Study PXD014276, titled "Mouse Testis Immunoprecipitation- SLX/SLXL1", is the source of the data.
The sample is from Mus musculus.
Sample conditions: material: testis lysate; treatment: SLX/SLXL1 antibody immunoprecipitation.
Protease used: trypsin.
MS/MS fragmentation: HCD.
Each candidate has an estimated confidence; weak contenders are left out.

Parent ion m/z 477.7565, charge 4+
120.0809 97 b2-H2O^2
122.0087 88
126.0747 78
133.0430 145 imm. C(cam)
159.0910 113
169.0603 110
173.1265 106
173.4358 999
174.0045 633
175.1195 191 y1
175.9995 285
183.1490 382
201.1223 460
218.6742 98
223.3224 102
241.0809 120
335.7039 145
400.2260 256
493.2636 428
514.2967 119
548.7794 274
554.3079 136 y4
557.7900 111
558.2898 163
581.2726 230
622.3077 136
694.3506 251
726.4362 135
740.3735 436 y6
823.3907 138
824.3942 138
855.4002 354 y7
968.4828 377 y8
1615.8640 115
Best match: QKLTVC[Carbamidomethyl]PIIDGEEHLR (prob. 90%)
Chemical formula: C82H138N24O26S | Mass error: +1.8 ppm | Intensity explained: 22% | Bonds covered: 5 of 15 | From protein: Leucine-rich repeat-containing protein 49 (Lrrc49, Q91YK0) | Residues: 100-115 | Species: Mus musculus | Residues the ladder does not order: Q1-I8, G11-E12, E13-L15